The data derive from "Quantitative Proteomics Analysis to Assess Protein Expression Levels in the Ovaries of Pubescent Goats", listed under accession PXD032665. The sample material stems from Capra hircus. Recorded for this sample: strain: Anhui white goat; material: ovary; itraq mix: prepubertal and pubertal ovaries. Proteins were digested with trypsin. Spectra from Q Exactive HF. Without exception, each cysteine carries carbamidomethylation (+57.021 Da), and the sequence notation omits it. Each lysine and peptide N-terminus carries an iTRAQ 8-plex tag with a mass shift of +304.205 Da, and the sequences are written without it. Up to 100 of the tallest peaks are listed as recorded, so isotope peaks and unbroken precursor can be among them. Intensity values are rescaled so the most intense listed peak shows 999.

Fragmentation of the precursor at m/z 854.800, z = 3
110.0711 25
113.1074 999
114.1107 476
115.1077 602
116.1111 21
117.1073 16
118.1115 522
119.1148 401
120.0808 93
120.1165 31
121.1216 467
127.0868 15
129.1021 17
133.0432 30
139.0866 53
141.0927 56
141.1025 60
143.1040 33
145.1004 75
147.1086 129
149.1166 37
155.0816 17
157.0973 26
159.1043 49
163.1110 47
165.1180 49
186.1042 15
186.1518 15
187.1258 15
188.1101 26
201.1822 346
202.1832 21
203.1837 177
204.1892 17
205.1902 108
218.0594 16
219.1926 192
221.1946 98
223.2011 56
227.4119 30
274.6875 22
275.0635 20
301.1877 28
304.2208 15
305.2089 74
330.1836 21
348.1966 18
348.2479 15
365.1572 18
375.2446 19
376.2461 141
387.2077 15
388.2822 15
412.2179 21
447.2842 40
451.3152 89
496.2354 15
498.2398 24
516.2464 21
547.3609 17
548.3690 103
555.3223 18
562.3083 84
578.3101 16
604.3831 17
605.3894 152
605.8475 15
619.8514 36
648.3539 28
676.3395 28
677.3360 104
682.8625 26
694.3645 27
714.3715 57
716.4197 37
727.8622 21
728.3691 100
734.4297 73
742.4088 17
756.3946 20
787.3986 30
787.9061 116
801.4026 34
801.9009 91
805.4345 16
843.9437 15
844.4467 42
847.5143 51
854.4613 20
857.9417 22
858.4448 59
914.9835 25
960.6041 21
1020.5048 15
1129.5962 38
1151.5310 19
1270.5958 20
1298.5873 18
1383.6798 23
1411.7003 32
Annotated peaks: y1 451.3152; y2 548.3690; y2 2+ 274.6875; y3 605.3894; y4 734.4297; y5 847.5143; y6 960.6041; b1 376.2461; b2 447.2842; b3 562.3083; b4 677.3360; b5 2+ 555.3223; b7 2+ 648.3539; b8 2+ 728.3691; b9 2+ 801.9009; b10 2+ 858.4448; b11 2+ 914.9835; y4-H2O 716.4197; a1 348.2479; Imm-C(cam) 133.0432; tag ion 305.2089; tag reporter 113.1074; tag reporter 114.1107; tag reporter 115.1077; tag reporter 116.1111; tag reporter 117.1073; tag reporter 118.1115; tag reporter 119.1148; tag reporter 120.1165; tag reporter 121.1216
Leading candidate: AADDKEGCFLLEGPK
ID confidence: 0.99
Elemental formula: C92[13C]21H184N27[15N]3O34S | Monoisotopic mass: 2561.3928 Da | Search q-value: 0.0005 | Peptide ends: one end was not made by the enzyme | Order not fixed by the main ion series: E6-G7